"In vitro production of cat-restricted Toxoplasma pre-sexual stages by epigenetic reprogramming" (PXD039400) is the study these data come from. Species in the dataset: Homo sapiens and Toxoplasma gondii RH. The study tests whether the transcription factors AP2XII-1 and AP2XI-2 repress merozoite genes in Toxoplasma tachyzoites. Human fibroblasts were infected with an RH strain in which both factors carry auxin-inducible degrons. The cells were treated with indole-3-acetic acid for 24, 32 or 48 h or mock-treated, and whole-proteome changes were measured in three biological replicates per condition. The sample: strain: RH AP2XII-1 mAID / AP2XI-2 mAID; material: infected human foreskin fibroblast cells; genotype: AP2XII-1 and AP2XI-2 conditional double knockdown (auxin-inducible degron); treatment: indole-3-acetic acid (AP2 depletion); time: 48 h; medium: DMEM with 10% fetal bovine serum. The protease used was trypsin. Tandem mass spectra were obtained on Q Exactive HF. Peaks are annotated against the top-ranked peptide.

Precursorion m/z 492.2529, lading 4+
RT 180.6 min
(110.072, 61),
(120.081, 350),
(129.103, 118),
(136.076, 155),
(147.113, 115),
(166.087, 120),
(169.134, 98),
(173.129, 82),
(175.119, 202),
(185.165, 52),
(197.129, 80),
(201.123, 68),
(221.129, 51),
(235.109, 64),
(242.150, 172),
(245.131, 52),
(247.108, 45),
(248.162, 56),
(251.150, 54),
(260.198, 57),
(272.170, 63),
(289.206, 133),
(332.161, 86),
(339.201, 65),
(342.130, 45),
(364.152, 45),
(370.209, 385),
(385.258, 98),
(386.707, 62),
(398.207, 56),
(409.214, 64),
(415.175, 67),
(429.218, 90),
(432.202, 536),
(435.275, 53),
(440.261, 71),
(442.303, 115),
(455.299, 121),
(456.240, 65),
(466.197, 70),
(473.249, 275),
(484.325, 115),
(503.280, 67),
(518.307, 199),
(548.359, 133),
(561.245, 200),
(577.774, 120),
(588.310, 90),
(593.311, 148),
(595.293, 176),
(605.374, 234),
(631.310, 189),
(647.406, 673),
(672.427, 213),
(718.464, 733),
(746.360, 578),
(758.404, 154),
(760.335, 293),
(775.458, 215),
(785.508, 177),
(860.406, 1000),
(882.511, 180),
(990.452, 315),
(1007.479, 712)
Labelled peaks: y1+ +R 175.119; y3+ +PC(cam) 432.202; y4+ +E 561.245; y6+ +GK 746.360; y7+ +N 860.406; y8+ +F 1007.479; y9++ +F 577.774; b2+ +IQ 242.150; b3+ +Q 370.209; y3-NH3+ 415.175; y8-NH3+ 990.452; int. TDF 364.152; imm(F) 120.081
Assignment: IQQLITDFFNGKEPC(cam)R 0.99
Mods: carbamidomethylation on C15
Monoisotopic mass: 1964.9778 Da
Explained intensity: 41%
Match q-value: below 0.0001
Protein: Heat shock protein 70, putative (BN1205_021100, A0A0F7V4M1)
Observed mass: 1964.982 Da
Order taken from the database: I1-Q2, L4-D7, G11-K12, P14-C15